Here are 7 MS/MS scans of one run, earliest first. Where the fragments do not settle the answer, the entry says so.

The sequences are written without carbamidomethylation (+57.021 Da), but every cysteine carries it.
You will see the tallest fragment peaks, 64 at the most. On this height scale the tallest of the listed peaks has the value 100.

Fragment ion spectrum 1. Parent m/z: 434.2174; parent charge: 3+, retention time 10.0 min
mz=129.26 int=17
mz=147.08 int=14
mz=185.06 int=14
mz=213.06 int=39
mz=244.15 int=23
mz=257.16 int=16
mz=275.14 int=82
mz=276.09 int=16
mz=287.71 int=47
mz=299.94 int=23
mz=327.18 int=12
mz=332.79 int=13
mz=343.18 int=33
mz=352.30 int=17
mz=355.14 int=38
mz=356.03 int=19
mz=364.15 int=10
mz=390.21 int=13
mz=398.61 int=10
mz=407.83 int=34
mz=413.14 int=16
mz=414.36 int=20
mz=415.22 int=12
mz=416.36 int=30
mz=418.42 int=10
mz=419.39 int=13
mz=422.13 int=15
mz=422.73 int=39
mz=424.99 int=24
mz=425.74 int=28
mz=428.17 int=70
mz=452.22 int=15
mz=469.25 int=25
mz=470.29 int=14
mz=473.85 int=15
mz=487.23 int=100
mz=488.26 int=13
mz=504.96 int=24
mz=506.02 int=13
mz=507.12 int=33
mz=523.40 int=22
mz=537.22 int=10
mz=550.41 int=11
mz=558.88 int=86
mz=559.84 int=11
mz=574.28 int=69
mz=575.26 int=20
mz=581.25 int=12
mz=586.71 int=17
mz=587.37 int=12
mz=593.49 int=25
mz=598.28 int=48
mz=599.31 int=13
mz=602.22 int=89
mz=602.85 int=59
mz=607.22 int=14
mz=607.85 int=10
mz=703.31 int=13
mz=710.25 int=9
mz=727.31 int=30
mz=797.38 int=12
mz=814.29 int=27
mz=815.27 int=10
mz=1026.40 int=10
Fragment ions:
ion	m/z
y1	147.08
y2	275.14
y3	390.21
y4	487.23
y4^2+	244.15
y5	574.28
y5^2+	287.71
y6	703.31
y6^2+	352.30
y8^2+	473.85
y9^2+	523.40
y10^2+	558.88
y11^2+	602.22
b2	185.06
b4	355.14
b6	598.28
b6^2+	299.94
b7	727.31
b7^2+	364.15
b8	814.29
b8^2+	407.83
b10	1026.40
y2-H2O	257.16
b5-NH3	452.22
b8-H2O^2+	398.61
a4	327.18
b5 or y4-H2O	469.25
prec-H2O^3+	428.17
y4 isotope	488.26
y5 isotope	575.26
b6 isotope	599.31
b8 isotope	815.27
Peptide: PSAVNEESPDKK (very strong)

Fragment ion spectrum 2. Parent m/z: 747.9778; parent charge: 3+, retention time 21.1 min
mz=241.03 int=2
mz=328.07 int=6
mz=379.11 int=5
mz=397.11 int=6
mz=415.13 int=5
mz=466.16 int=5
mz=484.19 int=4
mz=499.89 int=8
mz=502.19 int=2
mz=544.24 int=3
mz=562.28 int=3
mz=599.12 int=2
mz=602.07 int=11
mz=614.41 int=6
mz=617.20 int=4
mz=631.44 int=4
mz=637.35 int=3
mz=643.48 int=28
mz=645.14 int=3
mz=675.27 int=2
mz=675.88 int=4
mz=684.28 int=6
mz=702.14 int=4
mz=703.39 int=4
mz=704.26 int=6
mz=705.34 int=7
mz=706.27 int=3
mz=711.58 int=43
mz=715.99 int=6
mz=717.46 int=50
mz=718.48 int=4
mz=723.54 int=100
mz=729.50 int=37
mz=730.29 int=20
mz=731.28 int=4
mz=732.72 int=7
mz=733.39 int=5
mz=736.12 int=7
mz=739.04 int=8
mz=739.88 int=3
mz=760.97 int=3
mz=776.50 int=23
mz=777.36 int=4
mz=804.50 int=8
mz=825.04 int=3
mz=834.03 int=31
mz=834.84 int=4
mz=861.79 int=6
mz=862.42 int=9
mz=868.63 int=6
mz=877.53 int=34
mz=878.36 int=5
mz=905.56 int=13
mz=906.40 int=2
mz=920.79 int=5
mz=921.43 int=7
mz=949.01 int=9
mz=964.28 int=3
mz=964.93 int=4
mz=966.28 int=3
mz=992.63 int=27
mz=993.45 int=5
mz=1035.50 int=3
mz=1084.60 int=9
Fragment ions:
ion	m/z
y14^2+	834.03
y17^2+	992.63
b15^2+	862.42
b2-H2O	241.03
Peptide: EQ[Deamidated]MGEAMSDGWEIEEDKEK (very weak); else DFQEPSGTQPFSSNEQEMSP (very weak)

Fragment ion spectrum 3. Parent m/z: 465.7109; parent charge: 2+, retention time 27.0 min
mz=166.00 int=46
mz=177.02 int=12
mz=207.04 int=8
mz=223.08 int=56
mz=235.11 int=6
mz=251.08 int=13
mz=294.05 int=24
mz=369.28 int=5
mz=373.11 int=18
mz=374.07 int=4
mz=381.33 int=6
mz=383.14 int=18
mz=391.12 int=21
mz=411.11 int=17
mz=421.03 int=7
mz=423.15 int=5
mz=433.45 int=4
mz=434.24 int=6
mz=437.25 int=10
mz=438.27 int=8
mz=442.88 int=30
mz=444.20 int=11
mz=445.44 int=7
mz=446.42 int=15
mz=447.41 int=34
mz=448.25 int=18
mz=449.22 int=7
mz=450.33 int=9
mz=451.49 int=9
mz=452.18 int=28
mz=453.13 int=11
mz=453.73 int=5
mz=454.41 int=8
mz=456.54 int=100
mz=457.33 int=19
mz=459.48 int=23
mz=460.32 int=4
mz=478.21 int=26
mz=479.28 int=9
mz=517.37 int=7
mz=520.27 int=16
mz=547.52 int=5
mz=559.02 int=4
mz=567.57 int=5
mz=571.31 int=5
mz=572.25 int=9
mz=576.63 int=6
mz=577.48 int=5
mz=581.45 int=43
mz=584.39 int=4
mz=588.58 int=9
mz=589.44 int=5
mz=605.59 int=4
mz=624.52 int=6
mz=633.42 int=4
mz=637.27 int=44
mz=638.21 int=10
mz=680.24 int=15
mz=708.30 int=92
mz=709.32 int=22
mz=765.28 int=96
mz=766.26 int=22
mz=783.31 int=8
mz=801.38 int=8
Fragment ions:
ion	m/z
y1	166.00
y3	294.05
y4	423.15
y5	520.27
y6	680.24
b2	251.08
b3	411.11
b5	637.27
b6	708.30
b7	765.28
a3	383.14
y2 or a2	223.08
prec-H2O^2+	456.54
b5 isotope	638.21
b6 isotope	709.32
b7 isotope	766.26
Peptide: LHCPEAGF (very strong)

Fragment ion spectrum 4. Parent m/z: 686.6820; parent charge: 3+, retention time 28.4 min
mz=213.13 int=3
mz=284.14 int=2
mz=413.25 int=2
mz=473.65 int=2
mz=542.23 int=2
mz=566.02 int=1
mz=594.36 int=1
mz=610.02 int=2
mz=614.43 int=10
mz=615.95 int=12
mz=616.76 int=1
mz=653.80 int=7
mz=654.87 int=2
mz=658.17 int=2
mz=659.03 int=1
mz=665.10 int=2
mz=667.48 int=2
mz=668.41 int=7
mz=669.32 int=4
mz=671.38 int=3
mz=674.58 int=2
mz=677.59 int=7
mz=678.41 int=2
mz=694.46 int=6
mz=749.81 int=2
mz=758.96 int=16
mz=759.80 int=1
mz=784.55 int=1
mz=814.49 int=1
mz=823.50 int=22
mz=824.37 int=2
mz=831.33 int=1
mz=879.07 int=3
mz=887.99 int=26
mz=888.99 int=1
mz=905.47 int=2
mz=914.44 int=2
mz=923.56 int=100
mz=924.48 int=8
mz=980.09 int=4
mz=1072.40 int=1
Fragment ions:
ion	m/z
y11^2+	614.43
y12^2+	694.46
y13^2+	758.96
y14^2+	823.50
y15^2+	887.99
y16^2+	923.56
y16^3+	615.95
y17^2+	980.09
y17^3+	653.80
b2	213.13
b3	284.14
b6	671.38
y15-H2O^2+	879.07
y16-H2O^2+	914.44
Peptide: VLAEEECPALGTQERLSR (very strong)

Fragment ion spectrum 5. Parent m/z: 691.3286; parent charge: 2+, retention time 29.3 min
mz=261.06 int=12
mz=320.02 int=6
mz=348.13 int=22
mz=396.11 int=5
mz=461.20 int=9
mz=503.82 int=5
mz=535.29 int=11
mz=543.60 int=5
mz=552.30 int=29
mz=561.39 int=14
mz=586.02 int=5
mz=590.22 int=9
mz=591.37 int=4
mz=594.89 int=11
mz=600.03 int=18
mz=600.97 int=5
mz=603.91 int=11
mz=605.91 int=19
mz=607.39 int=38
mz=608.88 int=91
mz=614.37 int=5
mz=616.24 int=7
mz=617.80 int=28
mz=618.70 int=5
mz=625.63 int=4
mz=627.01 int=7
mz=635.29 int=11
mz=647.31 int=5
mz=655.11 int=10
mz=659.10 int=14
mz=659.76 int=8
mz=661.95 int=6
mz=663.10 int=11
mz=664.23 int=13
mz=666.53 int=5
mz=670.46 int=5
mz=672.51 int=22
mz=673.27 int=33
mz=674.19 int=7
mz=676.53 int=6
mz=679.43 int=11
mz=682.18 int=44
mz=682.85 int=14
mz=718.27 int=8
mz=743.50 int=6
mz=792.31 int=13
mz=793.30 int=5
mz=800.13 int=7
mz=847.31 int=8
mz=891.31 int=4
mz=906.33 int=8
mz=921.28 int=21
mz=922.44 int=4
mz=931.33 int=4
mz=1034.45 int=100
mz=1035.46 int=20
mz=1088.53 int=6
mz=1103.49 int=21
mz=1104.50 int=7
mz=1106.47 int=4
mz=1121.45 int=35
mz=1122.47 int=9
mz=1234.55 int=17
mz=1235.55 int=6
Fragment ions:
ion	m/z
y2	261.06
y3	348.13
y4	461.20
y5	590.22
y6	718.27
y7	847.31
b4	535.29
b5	664.23
b6	792.31
b7	921.28
b8	1034.45
b9	1121.45
b10	1234.55
b10^2+	617.80
b5-NH3	647.31
b9-H2O	1103.49
b10-H2O^2+	608.88
prec-H2O^2+	682.18
y5 isotope	591.37
b6 isotope	793.30
b7 isotope	922.44
b8 isotope	1035.46
Peptide: KNYEEQEISLE (very strong)

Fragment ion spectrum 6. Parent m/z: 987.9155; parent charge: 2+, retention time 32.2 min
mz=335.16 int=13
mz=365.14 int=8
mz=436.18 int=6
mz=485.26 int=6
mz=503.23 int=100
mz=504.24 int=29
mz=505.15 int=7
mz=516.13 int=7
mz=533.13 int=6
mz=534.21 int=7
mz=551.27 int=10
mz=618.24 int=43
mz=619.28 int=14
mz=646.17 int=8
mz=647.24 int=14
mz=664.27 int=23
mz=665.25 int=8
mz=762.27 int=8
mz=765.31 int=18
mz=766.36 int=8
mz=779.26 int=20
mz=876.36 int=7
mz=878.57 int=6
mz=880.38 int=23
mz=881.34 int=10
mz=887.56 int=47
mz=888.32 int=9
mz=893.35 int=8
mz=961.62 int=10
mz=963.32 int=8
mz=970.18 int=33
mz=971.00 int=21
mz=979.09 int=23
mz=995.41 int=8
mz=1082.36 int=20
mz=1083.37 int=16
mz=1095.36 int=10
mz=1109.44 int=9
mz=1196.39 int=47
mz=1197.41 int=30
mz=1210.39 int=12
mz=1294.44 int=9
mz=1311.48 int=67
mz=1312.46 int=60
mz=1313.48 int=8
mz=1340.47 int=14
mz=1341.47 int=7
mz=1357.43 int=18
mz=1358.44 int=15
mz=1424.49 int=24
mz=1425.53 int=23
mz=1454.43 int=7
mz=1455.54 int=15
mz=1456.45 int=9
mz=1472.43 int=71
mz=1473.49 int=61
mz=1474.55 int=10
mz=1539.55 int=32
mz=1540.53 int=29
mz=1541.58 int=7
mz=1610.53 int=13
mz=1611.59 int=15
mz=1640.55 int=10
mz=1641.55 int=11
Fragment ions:
ion	m/z
y3	335.16
y5	503.23
y6	618.24
y7	765.31
y8	880.38
y9	995.41
y10	1082.36
y11	1196.39
y12	1311.48
b6	664.27
b7	779.26
b8	893.35
b10	1095.36
b11	1210.39
b12	1357.43
b13	1472.43
b15	1640.55
y5-H2O	485.26
y12-NH3	1294.44
b6-H2O	646.17
b6-NH3	647.24
b7-NH3	762.27
b8-NH3	876.36
b9-NH3	963.32
b12-NH3	1340.47
b13-H2O	1454.43
b13-NH3	1455.54
a4	436.18
prec-H2O^2+	979.09
y5 isotope	504.24
y6 isotope	619.28
b6 isotope	665.25
y7 isotope	766.36
y8 isotope	881.34
y10 isotope	1083.37
y11 isotope	1197.41
y12 isotope	1312.46
b12-NH3 isotope	1341.47
b12 isotope	1358.44
b13-NH3 isotope	1456.45
b13 isotope	1473.49
b15 isotope	1641.55
Peptide: NYADLSDNSDDFDPASTK (weak); else NYADLDSNSDDFDPASTK (very weak)

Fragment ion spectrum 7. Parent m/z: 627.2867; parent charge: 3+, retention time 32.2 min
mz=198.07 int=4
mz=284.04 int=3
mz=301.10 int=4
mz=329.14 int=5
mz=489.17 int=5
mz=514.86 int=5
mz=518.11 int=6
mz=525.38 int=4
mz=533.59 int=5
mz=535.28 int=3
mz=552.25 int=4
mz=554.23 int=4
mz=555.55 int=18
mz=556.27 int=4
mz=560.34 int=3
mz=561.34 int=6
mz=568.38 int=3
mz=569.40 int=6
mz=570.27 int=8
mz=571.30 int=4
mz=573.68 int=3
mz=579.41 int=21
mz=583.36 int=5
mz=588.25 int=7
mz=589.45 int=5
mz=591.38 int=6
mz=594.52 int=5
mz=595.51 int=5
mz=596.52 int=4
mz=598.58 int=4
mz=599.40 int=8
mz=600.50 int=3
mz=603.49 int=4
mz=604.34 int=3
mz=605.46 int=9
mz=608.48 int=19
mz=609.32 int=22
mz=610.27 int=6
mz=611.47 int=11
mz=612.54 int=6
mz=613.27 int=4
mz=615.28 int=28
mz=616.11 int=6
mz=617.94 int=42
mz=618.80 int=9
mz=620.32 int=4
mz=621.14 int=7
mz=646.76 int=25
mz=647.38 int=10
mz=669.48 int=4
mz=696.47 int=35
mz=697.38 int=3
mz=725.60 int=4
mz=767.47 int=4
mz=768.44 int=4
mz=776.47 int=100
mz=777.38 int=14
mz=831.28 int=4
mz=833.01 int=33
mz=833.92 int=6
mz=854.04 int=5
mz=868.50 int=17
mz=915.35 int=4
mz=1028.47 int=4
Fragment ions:
ion	m/z
y4	569.40
y9^2+	611.47
y10^2+	646.76
y11^2+	696.47
y12^2+	776.47
y13^2+	833.01
y13^3+	555.55
y14^2+	868.50
y14^3+	579.41
y15^3+	608.48
b4	329.14
b5	489.17
b6	588.25
y4-NH3	552.25
b3-H2O	198.07
b6-H2O	570.27
b6-H2O isotope	571.30
Peptide: GSALCVACDLTYEHQR (strong)

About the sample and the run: Experimental condition: run type: standard; material: synthetic tryptic peptide pool. Note that the data were acquired on Orbitrap Fusion ETD with CID fragmentation. Fragment m/z values are accurate only to about 0.5. The sample consists of synthetic peptides.